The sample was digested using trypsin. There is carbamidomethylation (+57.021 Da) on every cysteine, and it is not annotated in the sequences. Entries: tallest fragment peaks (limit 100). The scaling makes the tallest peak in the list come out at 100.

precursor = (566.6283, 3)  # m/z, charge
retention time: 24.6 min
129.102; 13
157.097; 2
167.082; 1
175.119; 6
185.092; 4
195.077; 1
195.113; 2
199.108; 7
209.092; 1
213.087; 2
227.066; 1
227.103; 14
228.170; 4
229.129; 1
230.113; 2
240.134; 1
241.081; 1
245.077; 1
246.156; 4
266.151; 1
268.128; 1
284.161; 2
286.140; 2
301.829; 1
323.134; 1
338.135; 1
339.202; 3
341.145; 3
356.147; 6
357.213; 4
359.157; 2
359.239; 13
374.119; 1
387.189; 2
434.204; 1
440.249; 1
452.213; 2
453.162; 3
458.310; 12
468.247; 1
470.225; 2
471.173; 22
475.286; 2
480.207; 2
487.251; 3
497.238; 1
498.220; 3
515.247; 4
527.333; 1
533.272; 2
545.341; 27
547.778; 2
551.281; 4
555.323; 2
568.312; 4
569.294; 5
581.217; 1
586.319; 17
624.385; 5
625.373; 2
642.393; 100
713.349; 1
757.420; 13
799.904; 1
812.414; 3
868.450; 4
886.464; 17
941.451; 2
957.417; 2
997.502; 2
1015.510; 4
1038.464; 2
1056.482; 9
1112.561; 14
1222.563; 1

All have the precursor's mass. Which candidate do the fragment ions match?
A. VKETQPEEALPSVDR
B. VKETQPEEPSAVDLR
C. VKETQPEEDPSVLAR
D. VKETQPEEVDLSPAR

Select C (VKETQPEEDPSVLAR).

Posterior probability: 99%
Labelled peaks:
mz,ion
175.12,y1
246.16,y2
359.24,y3
458.31,y4
545.34,y5
642.39,y6
757.42,y7
886.46,y8
1015.51,y9
1112.56,y10
799.90,y14++
228.17,b2
357.21,b3
586.32,b5
812.41,b7
941.45,b8
1056.48,b9
229.13,y2-NH3
527.33,y5-H2O
624.39,y6-H2O
868.45,y8-H2O
997.50,y9-H2O
547.78,y10-H2O++
339.20,b3-H2O
440.25,b4-H2O
568.31,b5-H2O
569.29,b5-NH3
1038.46,b9-H2O
1222.56,b11-H2O
157.10,int(PS-CO)
167.08,int(PS-H2O)
185.09,int(PS)
199.11,int(PE-CO)
209.09,int(PE-H2O)
213.09,int(DP)
227.07,int(ED-H2O)
227.10,int(PE)
230.11,int(TQ)
245.08,int(ED)
266.15,int(PSV-H2O)
284.16,int(PSV)
338.14,int(PEE-H2O)
341.15,int(ETQ-H2O)
356.15,int(PEE)
359.16,int(ETQ)
374.12,int(EED)
471.17,int(PEED)
487.25,int(KETQ)